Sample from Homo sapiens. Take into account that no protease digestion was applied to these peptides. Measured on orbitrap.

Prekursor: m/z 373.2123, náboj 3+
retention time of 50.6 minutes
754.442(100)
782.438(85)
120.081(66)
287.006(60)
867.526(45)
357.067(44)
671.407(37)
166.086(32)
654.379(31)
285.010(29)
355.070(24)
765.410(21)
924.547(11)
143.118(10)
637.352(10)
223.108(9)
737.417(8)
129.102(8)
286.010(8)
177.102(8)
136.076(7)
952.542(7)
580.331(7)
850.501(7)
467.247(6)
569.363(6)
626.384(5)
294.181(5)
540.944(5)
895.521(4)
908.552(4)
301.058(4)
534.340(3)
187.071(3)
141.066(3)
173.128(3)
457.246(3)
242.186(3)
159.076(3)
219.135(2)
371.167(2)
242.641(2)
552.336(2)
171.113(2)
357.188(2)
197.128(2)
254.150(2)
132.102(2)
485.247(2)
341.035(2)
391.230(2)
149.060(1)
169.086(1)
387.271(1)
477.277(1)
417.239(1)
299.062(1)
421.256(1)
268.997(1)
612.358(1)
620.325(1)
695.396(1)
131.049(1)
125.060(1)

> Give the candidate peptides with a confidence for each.
1) RRNGLGQLGF: 99%

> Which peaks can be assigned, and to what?
120.081 = imm(F) | 166.086 = y1 | 223.108 = y2 | 242.641 = b4^2+ | 467.247 = b4-NH3 | 580.331 = b5-NH3 | 626.384 = a6 | 637.352 = b6-NH3 | 654.379 = b6 | 754.442 = a7 | 765.410 = b7-NH3 | 782.438 = b7 | 867.526 = a8 | 895.521 = b8 | 924.547 = a9 | 952.542 = b9

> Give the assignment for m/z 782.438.
mz=782.438; ion=b7; description=the first 7 residues (RRNGLGQ), charge 1+

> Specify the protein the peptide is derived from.
Signal-induced proliferation-associated 1-like protein 1 (SIPA1L1, O43166), residues 957 to 966 (not unique: other genes encoding it, 2).